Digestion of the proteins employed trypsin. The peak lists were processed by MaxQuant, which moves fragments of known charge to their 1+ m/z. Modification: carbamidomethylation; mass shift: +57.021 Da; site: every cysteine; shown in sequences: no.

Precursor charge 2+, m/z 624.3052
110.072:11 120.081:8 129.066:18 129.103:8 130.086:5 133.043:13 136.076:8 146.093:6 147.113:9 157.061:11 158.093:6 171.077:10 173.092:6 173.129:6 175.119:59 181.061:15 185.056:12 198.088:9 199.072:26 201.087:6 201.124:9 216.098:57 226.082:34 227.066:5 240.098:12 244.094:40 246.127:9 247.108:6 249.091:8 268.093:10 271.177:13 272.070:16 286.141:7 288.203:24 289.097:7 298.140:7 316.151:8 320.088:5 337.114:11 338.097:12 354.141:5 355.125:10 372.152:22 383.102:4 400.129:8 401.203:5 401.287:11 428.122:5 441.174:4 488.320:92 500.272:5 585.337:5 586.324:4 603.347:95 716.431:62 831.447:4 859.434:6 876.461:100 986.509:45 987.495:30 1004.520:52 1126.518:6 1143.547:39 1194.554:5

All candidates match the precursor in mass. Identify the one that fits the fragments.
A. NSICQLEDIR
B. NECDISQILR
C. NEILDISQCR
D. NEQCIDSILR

D
b and y ions matched in the spectrum: 2 for A, 5 for B, 3 for C and 10 for D.

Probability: 0.99
Ion assignments:
m/z 133.043: imm(C(cam))
m/z 158.093: y1-NH3
m/z 173.129: internal-SI-CO
m/z 175.119: y1
m/z 201.124: internal-SI
m/z 216.098: a2
m/z 226.082: b2-H2O
m/z 227.066: b2-NH3
m/z 244.094: b2
m/z 271.177: y2-NH3
m/z 288.203: y2
m/z 289.097: internal-QC
m/z 298.140: internal-IDS-H2O
m/z 316.151: internal-IDS
m/z 354.141: b3-H2O
m/z 355.125: b3-NH3
m/z 372.152: b3
m/z 401.287: y3
m/z 488.320: y4
m/z 585.337: y5-H2O
m/z 586.324: y5-NH3
m/z 603.347: y5
m/z 716.431: y6
m/z 859.434: y7-NH3
m/z 876.461: y7
m/z 986.509: y8-H2O
m/z 987.495: y8-NH3
m/z 1004.520: y8